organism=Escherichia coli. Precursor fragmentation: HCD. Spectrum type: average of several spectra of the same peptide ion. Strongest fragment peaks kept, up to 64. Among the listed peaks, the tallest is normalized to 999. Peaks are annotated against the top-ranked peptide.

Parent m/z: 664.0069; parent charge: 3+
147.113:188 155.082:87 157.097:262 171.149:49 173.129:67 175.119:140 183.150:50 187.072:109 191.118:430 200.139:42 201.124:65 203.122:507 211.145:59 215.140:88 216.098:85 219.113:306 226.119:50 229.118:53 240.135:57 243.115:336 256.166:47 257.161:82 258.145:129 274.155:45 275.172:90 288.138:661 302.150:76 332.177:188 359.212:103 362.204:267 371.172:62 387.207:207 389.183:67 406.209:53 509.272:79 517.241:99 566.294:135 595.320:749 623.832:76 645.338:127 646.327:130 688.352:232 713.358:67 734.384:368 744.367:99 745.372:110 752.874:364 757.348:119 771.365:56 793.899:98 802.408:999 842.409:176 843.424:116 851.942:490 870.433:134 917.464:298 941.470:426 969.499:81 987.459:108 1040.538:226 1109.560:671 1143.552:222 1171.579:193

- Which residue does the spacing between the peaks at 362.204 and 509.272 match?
  The peaks are 147.068 apart, matching phenylalanine (F) with residue mass 147.068.

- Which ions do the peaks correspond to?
  147.11 y1
275.17 y2
362.20 y3
509.27 y4
566.29 y5
332.18 y6^2
734.38 y7
623.83 y11^2
688.35 y12^2
752.87 y13^2
802.41 y14^2
851.94 y15^2
917.46 y16^2
157.10 b2
288.14 b3
387.21 b4
744.37 b7
1143.55 b10
257.16 y2-H2O
258.15 y2-NH3
645.34 y6-H2O
793.90 y14-NH3^2
843.42 y15-NH3^2
359.21 a4
155.08 PG internal
201.12 VE-CO internal
216.10 SQ internal
226.12 APG internal
229.12 VE internal
302.15 PGF internal
389.18 PGFS internal
517.24 PGFSQ internal

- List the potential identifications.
  GVMVVEERENIAPGFSQK (secure)

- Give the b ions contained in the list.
  b2, b3, b4, b7 and b10.

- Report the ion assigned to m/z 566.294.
  m/z 566.294 is due to y5, that is, the last 5 residues (GFSQK), charge 1+.

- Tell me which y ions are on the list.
  y1, y2, y3, y4, y5, y6, y7, y11, y12, y13, y14, y15 and y16.